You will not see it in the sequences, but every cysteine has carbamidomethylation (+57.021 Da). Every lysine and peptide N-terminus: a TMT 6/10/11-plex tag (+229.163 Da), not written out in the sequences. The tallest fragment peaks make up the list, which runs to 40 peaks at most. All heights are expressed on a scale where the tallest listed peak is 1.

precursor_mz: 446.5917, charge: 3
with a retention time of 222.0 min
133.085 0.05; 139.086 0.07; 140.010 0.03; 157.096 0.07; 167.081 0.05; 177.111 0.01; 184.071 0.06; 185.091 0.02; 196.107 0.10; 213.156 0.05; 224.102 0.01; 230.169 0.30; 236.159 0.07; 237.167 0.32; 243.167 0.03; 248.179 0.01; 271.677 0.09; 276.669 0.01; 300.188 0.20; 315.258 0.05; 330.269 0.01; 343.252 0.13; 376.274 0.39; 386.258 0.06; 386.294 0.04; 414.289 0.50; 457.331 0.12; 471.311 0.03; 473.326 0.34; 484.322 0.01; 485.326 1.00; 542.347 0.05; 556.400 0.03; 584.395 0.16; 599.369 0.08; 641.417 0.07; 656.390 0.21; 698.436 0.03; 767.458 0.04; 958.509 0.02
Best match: LAAVGGS[Phospho]PK
ID confidence: confident, 99%
Mods: phosphorylation on S7; Chemical formula: C51[13C]8H103N12[15N]2O18P; Calculated monoisotopic mass: 1336.7521 Da; Share of listed intensity explained: 85%; Protein: Uncharacterized protein (CHLRE_10g440550v5, A0A2K3DAH4); Position in protein: 1430-1438; Species: Chlamydomonas reinhardtii
Peak labels:
b3+: 485.33
b2+: 414.29
y1+: 376.27
y2+: 473.33
y2++: 237.17
cleaved tag: 230.17
y5-H3PO4+: 656.39
y4-H3PO4++: 300.19
b4+: 584.40
b1+: 343.25
a3+: 457.33
y3-H3PO4++: 271.68
y4-H3PO4+: 599.37
internal VG: 157.10
b5+: 641.42
a1+: 315.26
y3-H3PO4+: 542.35
a2+: 386.29
b7-H3PO4+: 767.46
a4+: 556.40
b6+: 698.44

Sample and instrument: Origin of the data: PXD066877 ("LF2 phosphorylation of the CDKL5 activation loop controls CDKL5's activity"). The sample originates from Chlamydomonas reinhardtii. Flagella proteins separated by SDS-PAGE, in-gel trypsin digestion, TMT 6-plex labelling, high-pH reversed-phase fractionation (8 fractions) or Fe-NTA phosphopeptide enrichment; nanoLC C18 on Q Exactive Plus or Orbitrap Fusion. Recorded for this sample: method: TMT 6-plex, Q Exactive Plus. Enzymatic digestion was performed using trypsin. Frag. method: HCD.